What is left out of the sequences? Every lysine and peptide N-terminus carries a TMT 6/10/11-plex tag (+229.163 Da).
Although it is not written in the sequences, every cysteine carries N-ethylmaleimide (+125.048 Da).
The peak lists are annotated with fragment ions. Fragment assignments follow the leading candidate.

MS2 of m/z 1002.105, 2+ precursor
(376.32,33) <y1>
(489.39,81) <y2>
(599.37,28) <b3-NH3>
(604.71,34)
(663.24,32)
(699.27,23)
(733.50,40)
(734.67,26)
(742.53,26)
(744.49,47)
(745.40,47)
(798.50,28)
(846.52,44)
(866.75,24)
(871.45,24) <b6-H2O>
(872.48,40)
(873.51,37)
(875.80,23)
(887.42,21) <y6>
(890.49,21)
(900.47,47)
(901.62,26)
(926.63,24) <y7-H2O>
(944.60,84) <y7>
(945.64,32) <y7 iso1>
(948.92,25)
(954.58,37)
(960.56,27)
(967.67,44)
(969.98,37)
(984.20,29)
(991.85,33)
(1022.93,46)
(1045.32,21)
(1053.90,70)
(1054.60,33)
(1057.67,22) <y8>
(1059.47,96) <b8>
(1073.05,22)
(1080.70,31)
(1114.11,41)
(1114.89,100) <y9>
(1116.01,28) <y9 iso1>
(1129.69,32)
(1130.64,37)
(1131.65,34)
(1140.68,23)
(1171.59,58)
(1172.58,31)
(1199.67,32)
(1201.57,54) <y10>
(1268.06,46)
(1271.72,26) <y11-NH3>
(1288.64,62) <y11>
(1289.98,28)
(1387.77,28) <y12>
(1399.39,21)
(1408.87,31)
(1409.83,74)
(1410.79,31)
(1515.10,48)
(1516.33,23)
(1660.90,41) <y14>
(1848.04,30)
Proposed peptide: LSWVSSGLGGLLDLK
Estimated probability: 99%
Also possible: none close
PTMs: only the fixed ones
Molecular formula: C87[13C]8H157N19[15N]2O25
Theoretical neutral mass: 2002.1869 Da
Cleavages seen: 10 of 14
Residues whose order the peaks leave open: S2-W3, G10-D13

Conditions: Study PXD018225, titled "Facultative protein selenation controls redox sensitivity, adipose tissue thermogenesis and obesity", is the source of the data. Species sampled: Mus musculus. The peptides come from proteins digested with trypsin. Precursors were fragmented using CID; instrument: LTQ Orbitrap Velos. Fragment masses are of low resolution, good to about 0.5 m/z.